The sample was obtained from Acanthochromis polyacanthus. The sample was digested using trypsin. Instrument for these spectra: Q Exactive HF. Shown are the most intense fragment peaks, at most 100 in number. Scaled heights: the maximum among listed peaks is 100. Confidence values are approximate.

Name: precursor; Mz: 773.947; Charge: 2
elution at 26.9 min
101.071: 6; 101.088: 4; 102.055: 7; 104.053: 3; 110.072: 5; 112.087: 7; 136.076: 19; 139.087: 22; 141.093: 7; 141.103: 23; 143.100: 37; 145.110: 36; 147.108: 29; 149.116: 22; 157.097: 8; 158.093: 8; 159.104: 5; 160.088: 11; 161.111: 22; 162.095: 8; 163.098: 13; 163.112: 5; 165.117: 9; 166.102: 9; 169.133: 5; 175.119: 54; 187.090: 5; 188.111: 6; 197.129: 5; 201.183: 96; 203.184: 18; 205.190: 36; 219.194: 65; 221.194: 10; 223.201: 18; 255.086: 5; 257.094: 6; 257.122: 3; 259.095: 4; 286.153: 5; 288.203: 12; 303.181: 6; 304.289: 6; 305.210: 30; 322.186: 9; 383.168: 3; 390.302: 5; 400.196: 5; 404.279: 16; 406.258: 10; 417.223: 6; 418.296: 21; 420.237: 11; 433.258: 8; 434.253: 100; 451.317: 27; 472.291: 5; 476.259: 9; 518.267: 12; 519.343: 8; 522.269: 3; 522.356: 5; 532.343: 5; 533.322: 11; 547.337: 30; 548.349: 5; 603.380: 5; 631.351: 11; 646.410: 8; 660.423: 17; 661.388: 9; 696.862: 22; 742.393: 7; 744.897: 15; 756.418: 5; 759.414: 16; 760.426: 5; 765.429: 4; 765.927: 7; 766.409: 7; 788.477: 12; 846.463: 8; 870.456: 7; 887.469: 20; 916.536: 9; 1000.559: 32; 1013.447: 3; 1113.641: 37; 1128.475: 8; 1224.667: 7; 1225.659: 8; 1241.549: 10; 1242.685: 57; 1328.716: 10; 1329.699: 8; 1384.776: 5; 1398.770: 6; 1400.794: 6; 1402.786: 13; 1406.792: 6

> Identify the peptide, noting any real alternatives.
[+304.2054]-EILQQLTNQR [99%]

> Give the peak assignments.
101.071 -> Imm-Q | 102.055 -> Imm-E | 112.087 -> Imm-R-NH3 | 158.093 -> y1-NH3 | 175.119 -> y1 | 286.153 -> y2-NH3 | 303.181 -> y2 | 305.210 -> cleaved tag | 400.196 -> y3-NH3 | 406.258 -> a1 | 417.223 -> y3 | 434.253 -> b1 | 518.267 -> y4 | 519.343 -> a2 | 547.337 -> b2 | 631.351 -> y5 | 660.423 -> b3 | 742.393 -> y6-NH3 | 759.414 -> y6 | 765.429 -> prec-NH3++ | 765.927 -> prec-NH3++ iso1 | 788.477 -> b4 | 870.456 -> y7-NH3 | 887.469 -> y7 | 916.536 -> b5 | 1000.559 -> y8 | 1113.641 -> y9

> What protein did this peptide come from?
Tripartite motif-containing protein 2 (A0A3Q1EMC4), residues 56 to 65.

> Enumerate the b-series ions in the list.
b1, b2, b3, b4 and b5.